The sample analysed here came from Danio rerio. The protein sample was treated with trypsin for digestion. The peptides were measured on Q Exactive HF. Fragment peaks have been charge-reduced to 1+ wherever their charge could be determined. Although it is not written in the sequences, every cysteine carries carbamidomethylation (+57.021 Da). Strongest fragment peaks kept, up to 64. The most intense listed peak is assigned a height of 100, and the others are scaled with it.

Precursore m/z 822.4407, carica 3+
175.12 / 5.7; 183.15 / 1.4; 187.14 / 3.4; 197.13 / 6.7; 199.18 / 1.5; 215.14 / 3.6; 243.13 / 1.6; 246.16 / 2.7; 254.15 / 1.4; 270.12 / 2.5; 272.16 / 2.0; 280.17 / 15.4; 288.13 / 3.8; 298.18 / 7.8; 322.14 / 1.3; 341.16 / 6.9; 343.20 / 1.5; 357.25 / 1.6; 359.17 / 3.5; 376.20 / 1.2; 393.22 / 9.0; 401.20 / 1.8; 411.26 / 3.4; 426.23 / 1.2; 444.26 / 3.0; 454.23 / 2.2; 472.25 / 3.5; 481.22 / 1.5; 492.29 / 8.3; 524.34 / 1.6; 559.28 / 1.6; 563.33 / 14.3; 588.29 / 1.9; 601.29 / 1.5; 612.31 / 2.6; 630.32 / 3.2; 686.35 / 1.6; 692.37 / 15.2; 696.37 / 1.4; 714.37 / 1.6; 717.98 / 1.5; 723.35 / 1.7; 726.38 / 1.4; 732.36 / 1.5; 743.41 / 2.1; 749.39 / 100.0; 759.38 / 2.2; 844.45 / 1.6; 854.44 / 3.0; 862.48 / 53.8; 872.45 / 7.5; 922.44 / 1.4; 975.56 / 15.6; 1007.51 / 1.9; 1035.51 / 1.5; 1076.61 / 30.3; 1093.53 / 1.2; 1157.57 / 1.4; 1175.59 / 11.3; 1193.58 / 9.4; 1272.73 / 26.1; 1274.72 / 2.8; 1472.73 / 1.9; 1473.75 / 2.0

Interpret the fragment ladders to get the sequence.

The neutral mass calculated from the precursor m/z 822.4407 and charge 3+ is 2464.300 Da.

The y-ion series, read from the C-terminus, with a start of 19.018 (water plus a proton):
y1 175.12: +156.10 = R
y2 246.16: +71.04 = A
y3 393.22: +147.06 = F
y4 492.29: +99.07 = V
y5 563.33: +71.04 = A
y6 692.37: +129.04 = E
y7 749.39: +57.02 = G
y8 862.48: +113.09 = L/I
y9 975.56: +113.08 = L/I
y10 1076.61: +101.05 = T
y12 1272.73: +196.12 = a gap, perhaps P + V
Difference between MH+ and the last y ion: 1192.58 = an open gap

b ladder from the N-terminus, baseline proton = 1.007:
b2 288.13: +287.12 = a gap, perhaps M + R, or T + W
b3 359.17: +71.04 = A
b4 472.25: +113.08 = L/I
b6 630.32: +158.07 = a gap, perhaps A + S, or G + T
b7 743.41: +113.09 = L/I
b8 872.45: +129.04 = E
b9 1035.51: +163.06 = Y
b11 1193.58: +158.07 = a gap, perhaps A + S, or G + T

From these steps alone: [gap 287.12]AL[gap 158.07]LEY[gap 158.07][gap 196.12]TLLGEAVFAR. Read L as L or I.

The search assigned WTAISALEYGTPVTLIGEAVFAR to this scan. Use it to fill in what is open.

WT accounts for the 287.12 gap (calc. 287.127).
SA accounts for the 158.07 gap (calc. 158.069).
GT accounts for the 158.07 gap (calc. 158.069).
PV accounts for the 196.12 gap (calc. 196.121).
Whole peptide: calculated 2464.300 Da, measured 2464.300.

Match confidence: 0.99
Peak annotations: 175.12 -> y1; 187.14 -> int TL-CO; 197.13 -> int PV; 215.14 -> int TL; 243.13 -> int LE; 246.16 -> y2; 254.15 -> int AIS-H2O; 270.12 -> b2-H2O; 272.16 -> int AIS; 280.17 -> int TPV-H2O; 288.13 -> b2; 298.18 -> int TPV; 322.14 -> int YGT; 341.16 -> b3-H2O; 343.20 -> int AISA; 359.17 -> b3; 376.20 -> y3-NH3; 393.22 -> y3; 401.20 -> int SALE; 411.26 -> int PVTL; 472.25 -> b4; 492.29 -> y4; 524.34 -> int PVTLI; 563.33 -> y5; 612.31 -> b6-H2O; 630.32 -> b6; 692.37 -> y6; 732.36 -> y7-NH3; 743.41 -> b7; 749.39 -> y7; 854.44 -> b8-H2O; 862.48 -> y8; 872.45 -> b8; 975.56 -> y9; 1035.51 -> b9; 1076.61 -> y10; 1193.58 -> b11; 1272.73 -> y12